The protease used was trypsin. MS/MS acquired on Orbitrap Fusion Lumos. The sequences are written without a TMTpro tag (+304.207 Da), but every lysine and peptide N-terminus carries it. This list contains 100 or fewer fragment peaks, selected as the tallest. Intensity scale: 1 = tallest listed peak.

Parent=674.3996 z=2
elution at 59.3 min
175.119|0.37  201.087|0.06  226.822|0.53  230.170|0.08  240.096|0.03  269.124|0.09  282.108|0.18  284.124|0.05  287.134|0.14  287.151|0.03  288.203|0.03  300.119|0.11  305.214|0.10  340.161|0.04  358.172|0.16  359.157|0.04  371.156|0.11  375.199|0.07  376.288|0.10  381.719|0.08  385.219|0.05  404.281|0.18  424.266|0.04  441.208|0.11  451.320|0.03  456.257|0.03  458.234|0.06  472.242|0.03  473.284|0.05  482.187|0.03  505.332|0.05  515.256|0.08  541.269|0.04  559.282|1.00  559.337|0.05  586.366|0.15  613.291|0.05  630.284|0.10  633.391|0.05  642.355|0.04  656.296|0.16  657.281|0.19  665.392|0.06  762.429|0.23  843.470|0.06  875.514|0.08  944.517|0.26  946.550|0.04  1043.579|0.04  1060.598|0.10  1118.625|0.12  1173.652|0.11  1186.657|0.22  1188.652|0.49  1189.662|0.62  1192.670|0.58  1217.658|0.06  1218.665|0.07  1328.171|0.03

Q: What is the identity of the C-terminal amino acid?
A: Residue: arginine (R).

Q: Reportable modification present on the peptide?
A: No, none.

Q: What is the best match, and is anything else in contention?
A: VTQEIANIR
Confidence: 0.99

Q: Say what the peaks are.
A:
175.12	y1
288.20	y2
473.28	y4
586.37	y5
843.47	y7
944.52	y8
404.28	b1
505.33	b2
633.39	b3
762.43	b4
875.51	b5
946.55	b6
1060.60	b7
385.22	y3-17
456.26	y4-17
1043.58	b7-17
376.29	a1
665.39	parent-18^2
359.16	int. TQE
472.24	int. TQEI
305.21	whole tag

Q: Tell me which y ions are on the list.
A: y1, y2, y4, y5, y7 and y8.

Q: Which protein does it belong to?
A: Glutamate synthase (glt, Q6MKY5), residues 272 to 280.